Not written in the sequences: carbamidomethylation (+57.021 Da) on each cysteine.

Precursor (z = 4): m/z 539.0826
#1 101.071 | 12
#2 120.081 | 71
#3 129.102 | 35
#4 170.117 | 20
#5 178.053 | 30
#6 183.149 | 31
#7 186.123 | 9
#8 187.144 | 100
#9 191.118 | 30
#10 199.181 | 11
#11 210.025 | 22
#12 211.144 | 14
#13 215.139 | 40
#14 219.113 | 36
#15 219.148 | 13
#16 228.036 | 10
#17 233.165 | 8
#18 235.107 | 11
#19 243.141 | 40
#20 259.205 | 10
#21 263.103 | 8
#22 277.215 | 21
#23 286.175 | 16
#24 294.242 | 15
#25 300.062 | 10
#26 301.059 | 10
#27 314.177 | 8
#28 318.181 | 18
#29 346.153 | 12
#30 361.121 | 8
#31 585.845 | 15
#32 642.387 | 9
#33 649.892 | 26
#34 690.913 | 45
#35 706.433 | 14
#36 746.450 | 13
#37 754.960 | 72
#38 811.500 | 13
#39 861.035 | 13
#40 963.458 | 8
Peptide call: TLAFVIPILEILLRREEK - strong, 90%
Modifications: none | Monoisotopic mass: 2152.2984 Da | Mass error: +1.4 ppm | Intensity explained: 60% | Species: Homo sapiens | Precursor neutral mass: 2152.301 Da | Order taken from the database: T1-L2, L9-K18
Explained peaks:
  120.081 imm(F)
  129.102 y_1-18
  183.149 internal IP-28
  187.144 a_2
  191.118 internal AF-28
  211.144 internal IP
  215.139 b_2
  219.113 internal AF
  286.175 b_3
  318.181 internal AFV
  649.892 y_10^2+
  706.433 y_11^2+
  746.450 y_12-17^2+
  754.960 y_12^2+
  811.500 y_13^2+
  861.035 y_14^2+

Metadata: Taxonomy: Homo sapiens. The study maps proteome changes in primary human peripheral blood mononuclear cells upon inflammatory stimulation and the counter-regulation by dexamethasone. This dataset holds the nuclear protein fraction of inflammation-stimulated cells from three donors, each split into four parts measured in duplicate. Sample conditions: material: peripheral blood mononuclear cells; treatment: inflammatory stimulation; extract: nuclear proteins; method: Q Exactive LC-MS/MS. The digesting enzyme was trypsin. The peptide ions were fragmented by HCD.